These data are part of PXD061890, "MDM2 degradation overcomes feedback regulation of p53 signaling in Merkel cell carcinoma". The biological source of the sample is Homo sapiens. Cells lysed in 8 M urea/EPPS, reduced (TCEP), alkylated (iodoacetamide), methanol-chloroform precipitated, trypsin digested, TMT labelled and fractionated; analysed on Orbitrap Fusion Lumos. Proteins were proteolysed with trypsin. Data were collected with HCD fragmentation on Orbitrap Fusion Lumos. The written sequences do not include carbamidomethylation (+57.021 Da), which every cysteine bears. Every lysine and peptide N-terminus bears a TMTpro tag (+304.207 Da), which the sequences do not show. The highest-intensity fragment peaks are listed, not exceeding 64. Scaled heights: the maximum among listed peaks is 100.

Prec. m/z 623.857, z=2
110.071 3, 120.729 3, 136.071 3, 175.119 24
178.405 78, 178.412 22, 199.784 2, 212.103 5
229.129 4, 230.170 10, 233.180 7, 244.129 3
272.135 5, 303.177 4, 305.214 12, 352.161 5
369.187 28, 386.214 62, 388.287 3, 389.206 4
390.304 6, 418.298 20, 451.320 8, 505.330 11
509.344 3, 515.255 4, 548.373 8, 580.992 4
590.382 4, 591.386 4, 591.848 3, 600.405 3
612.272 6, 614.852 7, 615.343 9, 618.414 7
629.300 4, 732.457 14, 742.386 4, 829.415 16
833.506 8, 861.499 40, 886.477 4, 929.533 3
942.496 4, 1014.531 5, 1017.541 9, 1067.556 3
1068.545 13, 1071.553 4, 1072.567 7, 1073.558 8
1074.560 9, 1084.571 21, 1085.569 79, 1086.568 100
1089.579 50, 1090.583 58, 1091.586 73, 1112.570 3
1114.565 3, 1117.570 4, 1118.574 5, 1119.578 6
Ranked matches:
  LSLNEPNR [secure]
Molecular formula: C47[13C]7H92N14[15N]2O17 | Intensity explained: 31% | Protein's organism: Homo sapiens | Order taken from the database: P6-N7
Peaks accounted for: 175.119 (y_1), 386.214 (y_3), 515.255 (y_4), 629.300 (y_5), 742.386 (y_6), 829.415 (y_7), 418.298 (b_1), 505.330 (b_2), 618.414 (b_3), 732.457 (b_4), 861.499 (b_5), 272.135 (y_2-NH3), 369.187 (y_3-NH3), 612.272 (y_5-NH3), 600.405 (b_3-H2O), 390.304 (a_1), 833.506 (a_5), 614.852 (precursor-H2O 2+), 615.343 (precursor-NH3 2+), 305.214 (tag ion)